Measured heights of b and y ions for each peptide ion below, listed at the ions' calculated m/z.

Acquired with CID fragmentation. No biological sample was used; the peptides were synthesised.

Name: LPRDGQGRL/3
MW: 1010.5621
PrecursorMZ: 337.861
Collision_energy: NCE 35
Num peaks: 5
241.640 20 b4++
345.224 40 y3
401.220 50 y7++
440.741 70 b8++
449.746 999 y8++

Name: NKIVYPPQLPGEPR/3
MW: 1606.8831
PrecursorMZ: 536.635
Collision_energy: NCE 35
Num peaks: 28
243.145 20 b2
272.172 80 y2
278.148 450 y5++
334.690 130 y6++
358.211 60 b6++
401.214 20 y3
406.737 40 b7++
447.246 20 y8++
455.298 170 b4
458.236 80 y4
470.766 270 b8++
495.772 490 y9++
527.308 729 b9++
555.289 999 y5
575.835 40 b10++
577.304 200 y10++
604.345 20 b11++
618.361 380 b5
626.838 10 y11++
668.373 190 y6
683.380 140 y12++
715.414 30 b6
717.393 20 b13++
796.431 30 y7
812.466 20 b7
893.484 40 y8
940.525 140 b8
1053.609 170 b9

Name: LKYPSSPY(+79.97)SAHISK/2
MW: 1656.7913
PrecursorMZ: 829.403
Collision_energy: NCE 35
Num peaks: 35
242.186 50 b2
347.229 40 y3
387.213 70 b7++
405.250 340 b3
443.197 20 y7++
484.288 60 y4
491.723 30 y8++
502.302 20 b4
508.728 10 b8++
535.239 50 y9++
552.244 20 b9++
555.325 60 y5
578.755 40 y10++
589.334 80 b5
627.282 140 y11++
642.357 70 y6
656.292 100 b11++
676.366 120 b6
708.813 819 y12++
712.834 240 b12++
756.350 170 b13++
772.861 80 y13++
773.419 30 b7
885.387 10 y7
982.439 340 y8
1016.449 50 b8
1069.471 200 y9
1103.481 50 b9
1156.503 150 y10
1174.518 80 b10
1253.556 999 y11
1311.577 70 b11
1416.620 170 y12
1424.661 100 b12
1511.693 50 b13

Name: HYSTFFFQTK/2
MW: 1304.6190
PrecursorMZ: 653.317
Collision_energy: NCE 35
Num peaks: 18
248.160 30 y2
301.130 450 b2
376.219 20 y3
388.162 20 b3
489.209 10 b4
523.287 70 y4
580.264 20 b9++
584.787 10 y9++
636.278 60 b5
670.356 70 y5
783.346 90 b6
817.424 80 y6
918.472 150 y7
930.414 60 b7
1005.504 999 y8
1058.473 90 b8
1159.521 40 b9
1168.567 360 y9

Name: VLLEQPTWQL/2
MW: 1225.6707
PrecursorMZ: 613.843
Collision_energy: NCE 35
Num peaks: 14
213.160 33 b2
260.160 119 y2
326.244 109 b3
446.240 65 y3
455.286 195 b4
547.287 109 y4
583.345 999 b5
644.340 945 y5
680.398 22 b6
772.399 130 y6
781.445 109 b7
901.441 33 y7
967.525 185 b8
1095.583 87 b9

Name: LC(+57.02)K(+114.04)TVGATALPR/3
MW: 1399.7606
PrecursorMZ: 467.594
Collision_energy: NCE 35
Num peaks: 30
175.119 20 y1
228.650 50 y4++
258.634 20 b3++
272.172 240 y2
274.122 180 b2
279.174 180 y5++
309.157 20 b4++
314.692 80 y6++
343.203 40 y7++
358.692 300 b5++
385.256 719 y3
387.202 120 b6++
392.737 30 y8++
422.721 470 b7++
443.261 160 y9++
456.293 999 y4
473.245 20 b8++
508.763 370 b9++
516.260 60 b3
557.341 420 y5
564.330 210 y10++
565.305 130 b10++
613.832 20 b11++
617.308 110 b4
628.378 90 y6
644.346 160 y11++
685.399 150 y7
716.376 270 b5
773.397 80 b6
844.435 90 b7

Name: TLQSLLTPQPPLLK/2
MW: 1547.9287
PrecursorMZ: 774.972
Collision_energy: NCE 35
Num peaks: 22
260.197 20 y2
343.198 40 b3
430.230 30 b4
470.334 30 y4
543.314 200 b5
567.386 500 y5
603.876 20 y11++
656.398 350 b6
667.906 180 y12++
695.445 70 y6
757.445 909 b7
792.498 999 y7
854.498 30 b8
893.545 849 y8
982.557 380 b9
1006.630 739 y9
1079.609 40 b10
1119.714 60 y10
1206.746 100 y11
1289.746 80 b12
1334.804 20 y12
1402.830 140 b13

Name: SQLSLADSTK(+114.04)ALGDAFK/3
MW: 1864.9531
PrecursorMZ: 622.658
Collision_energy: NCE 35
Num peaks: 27
216.098 110 b2
329.182 40 b3
365.218 10 y3
416.214 10 b4
480.245 10 y4
482.267 20 y8++
529.298 40 b5
532.790 20 y9++
537.267 90 y5
573.293 30 b10++
576.306 30 y10++
600.335 80 b6
608.812 30 b11++
633.820 10 y11++
650.351 40 y6
665.354 20 b12++
669.338 90 y12++
693.865 10 b13++
715.362 10 b7
721.388 60 y7
725.880 40 y13++
751.378 10 b14++
769.396 290 y14++
786.897 10 b15++
802.394 10 b8
825.938 999 y15++
860.431 30 b16++

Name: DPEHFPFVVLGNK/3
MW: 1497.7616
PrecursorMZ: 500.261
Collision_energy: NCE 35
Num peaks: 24
213.087 20 b2
265.668 150 y5++
315.203 80 y6++
318.177 529 y3
362.158 70 b6++
431.261 500 y4
435.693 290 b7++
437.263 70 y8++
479.188 20 b4
485.227 999 b8++
510.797 20 y9++
530.330 609 y5
534.761 829 b9++
579.327 10 y10++
591.303 659 b10++
619.814 20 b11++
626.257 50 b5
629.398 190 y6
643.848 40 y11++
676.835 20 b12++
776.466 30 y7
870.378 140 b7
969.446 170 b8
1068.515 60 b9

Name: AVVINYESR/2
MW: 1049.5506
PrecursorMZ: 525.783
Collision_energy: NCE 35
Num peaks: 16
171.113 180 b2
175.119 30 y1
262.151 130 y2
270.181 400 b3
383.265 220 b4
391.194 200 y3
440.730 629 y7++
490.264 50 y8++
497.308 240 b5
554.257 250 y4
660.372 90 b6
668.300 999 y5
781.384 969 y6
789.414 70 b7
876.446 30 b8
880.452 869 y7

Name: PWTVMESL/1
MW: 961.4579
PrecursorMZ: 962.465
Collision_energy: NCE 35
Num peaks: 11
284.139 90 b2
348.177 40 y3
385.187 230 b3
479.217 50 y4
484.255 290 b4
578.285 70 y5
615.296 390 b5
679.333 130 y6
744.339 999 b6
831.371 679 b7
865.412 20 y7

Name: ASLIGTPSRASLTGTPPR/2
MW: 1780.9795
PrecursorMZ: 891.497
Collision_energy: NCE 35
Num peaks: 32
272.172 29 y2
369.224 294 y3
385.245 29 b4
470.272 29 y4
527.294 118 y5
528.301 29 y10++
620.344 206 y12++
628.341 59 y6
640.366 29 b7
656.865 29 b14++
670.868 88 y13++
699.378 88 y14++
707.388 29 b15++
727.398 59 b8
741.425 118 y7
755.920 88 y15++
804.441 59 b17++
812.462 88 y16++
828.457 235 y8
855.979 294 y17++
883.500 999 b9
899.495 176 y9
954.537 59 b10
1041.569 59 b11
1142.628 29 y11
1154.653 118 b12
1239.680 59 y12
1255.700 118 b13
1312.722 88 b14
1397.750 29 y14
1413.770 705 b15
1607.875 88 b17

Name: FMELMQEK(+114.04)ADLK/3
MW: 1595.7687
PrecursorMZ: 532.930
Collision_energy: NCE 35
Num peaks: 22
260.197 250 y2
279.116 120 b2
344.703 30 y5++
375.224 50 y3
408.159 80 b3
409.224 30 y6++
446.261 90 y4
473.254 50 y7++
521.243 360 b4
538.774 30 y8++
576.265 70 b8++
595.316 130 y9++
611.783 10 b9++
652.283 90 b5
659.837 999 y10++
669.297 360 b10++
688.399 70 y5
725.839 280 b11++
780.342 80 b6
817.441 70 y6
909.384 20 b7
945.500 20 y7

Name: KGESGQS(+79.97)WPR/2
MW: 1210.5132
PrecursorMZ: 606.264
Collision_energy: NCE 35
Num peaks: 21
175.119 200 y1
272.172 619 y2
315.166 180 b3
402.198 110 b4
405.668 10 y6++
449.184 170 y7++
458.251 999 y3
459.220 480 b5
513.706 80 y8++
519.208 90 b9++
542.216 300 y9++
587.278 470 b6
625.249 190 y4
753.308 70 y5
754.277 250 b7
810.329 180 y6
897.361 290 y7
940.356 280 b8
1026.404 20 y8
1037.409 70 b9
1083.426 490 y9